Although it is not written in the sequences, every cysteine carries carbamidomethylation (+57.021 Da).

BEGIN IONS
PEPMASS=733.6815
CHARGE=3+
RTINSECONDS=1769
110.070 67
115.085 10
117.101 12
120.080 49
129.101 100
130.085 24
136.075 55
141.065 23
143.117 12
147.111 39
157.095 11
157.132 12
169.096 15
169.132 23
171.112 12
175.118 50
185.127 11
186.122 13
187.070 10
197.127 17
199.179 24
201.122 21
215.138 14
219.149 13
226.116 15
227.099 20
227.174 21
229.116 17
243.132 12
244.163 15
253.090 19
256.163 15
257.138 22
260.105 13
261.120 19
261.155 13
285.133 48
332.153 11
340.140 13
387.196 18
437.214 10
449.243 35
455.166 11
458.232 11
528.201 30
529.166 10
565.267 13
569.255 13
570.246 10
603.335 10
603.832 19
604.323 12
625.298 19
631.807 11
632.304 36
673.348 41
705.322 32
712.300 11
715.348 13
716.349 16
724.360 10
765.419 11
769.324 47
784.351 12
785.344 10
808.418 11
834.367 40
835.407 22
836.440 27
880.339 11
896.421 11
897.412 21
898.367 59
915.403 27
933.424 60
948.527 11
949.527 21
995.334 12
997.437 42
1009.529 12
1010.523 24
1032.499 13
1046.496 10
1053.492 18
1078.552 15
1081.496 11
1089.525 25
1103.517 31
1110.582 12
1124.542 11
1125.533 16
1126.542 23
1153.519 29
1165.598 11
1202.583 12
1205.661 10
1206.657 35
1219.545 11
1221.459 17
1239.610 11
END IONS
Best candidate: EEAKGTDTTIGVVEGM[+15.9949]QFDR
Reliability: 0.99
Elemental formula: C91H147N25O36S | Precursor mass error: +3.0 ppm | Cleavages seen: 10 of 19 | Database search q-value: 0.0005 | Measured neutral mass: 2198.023 Da | Specificity: one end was not made by the enzyme | Residues whose order the peaks leave open: E1-T9, F18-D19
Ions assigned:
120.080  imm(F)
175.118  y1
256.163  internal GVV
437.214  y3
565.267  y4
625.298  y11-NH3²⁺
712.300  y5
769.324  y6
834.367  y15-NH3²⁺
898.367  y7
915.403  b9-H2O
933.424  b9
997.437  y8
1032.499  y9-CH4SO
1046.496  b10
1089.525  y10-CH4SO
1103.517  b11
1153.519  y10
1202.583  b12

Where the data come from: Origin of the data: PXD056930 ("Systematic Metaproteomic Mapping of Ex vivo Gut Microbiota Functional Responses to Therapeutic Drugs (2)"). Sample details: organism: human gut metagenome; material: feces (ex vivo cultured gut microbiota). Enzymatic digestion was performed using trypsin. Fragmentation by HCD; spectra measured on Orbitrap Exploris 480.